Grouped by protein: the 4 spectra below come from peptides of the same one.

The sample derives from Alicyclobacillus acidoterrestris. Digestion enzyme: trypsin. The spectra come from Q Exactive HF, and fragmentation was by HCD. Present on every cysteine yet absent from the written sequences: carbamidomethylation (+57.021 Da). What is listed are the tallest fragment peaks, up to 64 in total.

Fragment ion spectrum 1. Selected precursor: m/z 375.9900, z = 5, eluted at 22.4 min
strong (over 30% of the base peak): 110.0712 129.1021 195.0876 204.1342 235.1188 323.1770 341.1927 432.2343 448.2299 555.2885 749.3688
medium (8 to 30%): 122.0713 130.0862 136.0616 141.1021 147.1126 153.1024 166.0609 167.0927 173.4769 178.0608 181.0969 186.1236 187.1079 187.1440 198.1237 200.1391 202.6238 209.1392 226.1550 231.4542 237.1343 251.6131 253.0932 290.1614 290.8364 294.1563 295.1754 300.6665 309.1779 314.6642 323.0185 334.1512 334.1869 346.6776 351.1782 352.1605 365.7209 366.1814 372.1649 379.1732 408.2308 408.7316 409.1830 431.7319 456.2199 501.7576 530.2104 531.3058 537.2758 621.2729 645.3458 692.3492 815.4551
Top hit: S[Phospho]KPHVNIGTIGHVDHGK (prob. 99%)
Peak annotations: 110.0712 immonium H, 129.1021 y1-18, 130.0862 y1-17, 147.1126 y1, 167.0927 int GH-28, 186.1236 y2-18, 187.1079 y2-17, 195.0876 int GH, 198.1237 b2-98, 204.1342 y2, 209.1392 int HV-28, 226.1550 int KP, 231.4542 y6^3, 235.1188 int PH, 237.1343 int HV, 253.0932 int DH, 294.1563 int GHV, 295.1754 b3-98, 323.1770 b6-98^2, 334.1869 int PHV, 341.1927 y3, 346.6776 y6^2, 351.1782 int HVN, 352.1605 int HVD, 366.1814 y7-18^2, 372.1649 b6^2, 408.2308 b8-98^2, 408.7316 b8-98^2 isotope, 409.1830 int GHVD, 431.7319 y8^2, 432.2343 b4-98, 448.2299 int PHVN, 456.2199 y4, 501.7576 y10-18^2, 530.2104 b4, 531.3058 b5-98, 537.2758 y5-18, 555.2885 y5, 645.3458 b6-98, 692.3492 y6, 749.3688 y7, 815.4551 b8-98

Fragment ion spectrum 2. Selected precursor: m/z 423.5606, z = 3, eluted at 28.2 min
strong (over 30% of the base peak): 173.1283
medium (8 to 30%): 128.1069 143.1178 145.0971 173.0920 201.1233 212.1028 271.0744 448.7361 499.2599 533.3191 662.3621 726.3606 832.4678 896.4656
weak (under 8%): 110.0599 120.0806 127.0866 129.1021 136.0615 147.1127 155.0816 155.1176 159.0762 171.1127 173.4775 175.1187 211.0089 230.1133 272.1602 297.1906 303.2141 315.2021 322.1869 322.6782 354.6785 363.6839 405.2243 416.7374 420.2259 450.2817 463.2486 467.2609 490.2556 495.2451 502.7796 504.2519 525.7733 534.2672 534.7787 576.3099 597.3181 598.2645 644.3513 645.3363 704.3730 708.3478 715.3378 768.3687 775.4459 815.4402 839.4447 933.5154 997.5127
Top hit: TVATGIEM[Oxidation]FRK (prob. 99%)
Peak annotations: 120.0806 immonium F, 129.1021 y1-18, 143.1178 int VA-28, 145.0971 int AT-28, 147.1127 y1, 155.0816 int AT-18, 159.0762 int TG, 171.1127 int VA, 173.0920 int AT, 173.1283 a2, 201.1233 b2, 212.1028 int ATG-18, 230.1133 int ATG, 272.1602 b3, 303.2141 y2, 354.6785 y5-18^2, 363.6839 y5^2, 416.7374 y7-64^2, 420.2259 y6^2, 448.7361 y7^2, 450.2817 y3, 467.2609 y8-64^2, 490.2556 y8-18^2, 499.2599 y8^2, 502.7796 y9-64^2, 525.7733 y9-18^2, 533.3191 y4-64, 534.7787 y9^2, 597.3181 y4, 662.3621 y5-64, 708.3478 y5-18, 726.3606 y5, 775.4459 y6-64, 832.4678 y7-64, 839.4447 y6, 896.4656 y7, 933.5154 y8-64, 997.5127 y8

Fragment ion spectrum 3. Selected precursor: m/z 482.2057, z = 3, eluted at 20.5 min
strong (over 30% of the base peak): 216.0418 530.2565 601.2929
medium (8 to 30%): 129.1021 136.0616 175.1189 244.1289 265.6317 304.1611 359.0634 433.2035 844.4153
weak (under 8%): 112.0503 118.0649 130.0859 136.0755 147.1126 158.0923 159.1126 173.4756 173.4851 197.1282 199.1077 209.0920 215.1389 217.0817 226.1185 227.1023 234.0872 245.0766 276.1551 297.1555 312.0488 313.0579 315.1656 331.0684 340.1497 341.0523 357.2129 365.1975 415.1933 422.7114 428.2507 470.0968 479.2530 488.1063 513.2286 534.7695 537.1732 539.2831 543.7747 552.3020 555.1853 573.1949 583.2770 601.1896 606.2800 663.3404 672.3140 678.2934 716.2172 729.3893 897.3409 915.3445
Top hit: Y[Phospho]DEIDKAPEER (prob. 99%)
Peak annotations: 136.0755 immonium Y, 158.0923 y1-17, 175.1189 y1, 199.1077 int PE-28, 209.0920 int PE-18, 216.0418 a1, 217.0817 int DE-28, 227.1023 int PE, 244.1289 int DK, 245.0766 int DE, 265.6317 y4^2, 304.1611 y2, 315.1656 int DKA, 331.0684 a2, 341.0523 b2-18, 357.2129 int IDK, 359.0634 b2, 365.1975 y6^2, 415.1933 y3-18, 422.7114 y7^2, 428.2507 int IDKA, 433.2035 y3, 470.0968 b3-18, 479.2530 y8^2, 488.1063 b3, 513.2286 y4-17, 530.2565 y4, 534.7695 y9-18^2, 543.7747 y9^2, 573.1949 a4, 583.2770 y5-18, 601.1896 b4, 601.2929 y5, 716.2172 b5, 729.3893 y6, 844.4153 y7, 897.3409 b7-18, 915.3445 b7

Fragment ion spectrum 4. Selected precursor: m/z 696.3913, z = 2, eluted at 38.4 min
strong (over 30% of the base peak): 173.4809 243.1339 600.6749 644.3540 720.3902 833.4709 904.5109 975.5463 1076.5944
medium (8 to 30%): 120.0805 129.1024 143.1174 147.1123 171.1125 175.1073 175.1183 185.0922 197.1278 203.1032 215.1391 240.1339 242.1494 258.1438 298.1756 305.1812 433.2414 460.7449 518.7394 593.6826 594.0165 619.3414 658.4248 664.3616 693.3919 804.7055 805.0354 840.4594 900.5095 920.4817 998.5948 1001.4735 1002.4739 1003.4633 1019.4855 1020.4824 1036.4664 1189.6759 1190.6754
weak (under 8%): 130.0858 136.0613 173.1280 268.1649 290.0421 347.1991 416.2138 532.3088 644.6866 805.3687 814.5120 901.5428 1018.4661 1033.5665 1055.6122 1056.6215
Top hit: TTLTAAITSVQASK (prob. 99%)
Peak annotations: 129.1024 y1-18, 130.0858 y1-17, 147.1123 y1, 175.1073 a2, 185.0922 b2-18, 203.1032 b2, 298.1756 b3-18, 305.1812 y3, 416.2138 y4-17, 433.2414 y4, 532.3088 y5, 619.3414 y6, 720.3902 y7, 833.4709 y8, 904.5109 y9, 975.5463 y10, 1076.5944 y11, 1189.6759 y12, 1190.6754 y12 isotope

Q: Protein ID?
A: Elongation factor Tu (tuf, T0D867).

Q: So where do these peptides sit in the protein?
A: SKPHVNIGTIGHVDHGK (9-25), TTLTAAITSVQASK (26-39), YDEIDKAPEER (47-57), TVATGIEMFRK (255-265).

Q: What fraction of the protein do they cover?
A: Covered: 53 of 395 residues = 13%.